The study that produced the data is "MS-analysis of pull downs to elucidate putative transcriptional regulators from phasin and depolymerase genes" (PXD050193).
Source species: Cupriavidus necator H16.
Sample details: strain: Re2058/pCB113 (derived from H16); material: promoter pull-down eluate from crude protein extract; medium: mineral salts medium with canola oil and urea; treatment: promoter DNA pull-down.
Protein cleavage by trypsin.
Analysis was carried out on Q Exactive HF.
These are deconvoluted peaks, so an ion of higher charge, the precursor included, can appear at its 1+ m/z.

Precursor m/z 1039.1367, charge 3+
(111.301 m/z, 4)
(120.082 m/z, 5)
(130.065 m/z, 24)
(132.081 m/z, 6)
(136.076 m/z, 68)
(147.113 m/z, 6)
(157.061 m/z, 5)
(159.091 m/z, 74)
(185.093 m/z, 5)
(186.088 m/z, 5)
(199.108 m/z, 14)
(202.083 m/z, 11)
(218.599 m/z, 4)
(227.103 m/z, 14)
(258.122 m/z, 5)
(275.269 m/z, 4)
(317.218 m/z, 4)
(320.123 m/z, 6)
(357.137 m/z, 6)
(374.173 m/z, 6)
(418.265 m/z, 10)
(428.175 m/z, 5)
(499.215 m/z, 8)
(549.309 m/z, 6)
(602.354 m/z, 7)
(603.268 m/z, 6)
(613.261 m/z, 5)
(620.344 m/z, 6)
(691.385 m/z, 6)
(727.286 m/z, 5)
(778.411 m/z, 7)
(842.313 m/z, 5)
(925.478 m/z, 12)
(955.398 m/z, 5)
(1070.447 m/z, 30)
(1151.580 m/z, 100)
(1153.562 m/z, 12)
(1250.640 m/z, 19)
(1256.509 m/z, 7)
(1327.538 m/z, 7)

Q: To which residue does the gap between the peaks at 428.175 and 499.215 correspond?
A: With a residue mass of 71.037, alanine (A) matches the gap of 71.040.

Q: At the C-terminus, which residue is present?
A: K, lysine.

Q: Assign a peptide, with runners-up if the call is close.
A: DPGSAANGGDLDWANSSSYVPEFSAAMTGLK
Estimated confidence: secure, 99%
Other possibilities: -

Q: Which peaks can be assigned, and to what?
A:
120.082 imm(F)
136.076 imm(Y)
147.113 y1
159.091 imm(W)
185.093 a2
186.088 int. AN
199.108 int. PE-CO
202.083 int. NS
227.103 int. PE
258.122 int. WA
317.218 y3
357.137 b4
374.173 int. PEF
418.265 y4
428.175 b5
499.215 b6
549.309 y5
613.261 b7
620.344 y6
691.385 y7
778.411 y8
842.313 b10
925.478 y9
955.398 b11
1070.447 b12
1151.580 y11
1250.640 y12
1256.509 b13
1327.538 b14

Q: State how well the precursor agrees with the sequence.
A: From the calculated m/z, 1039.1365, an error of +0.2 ppm follows.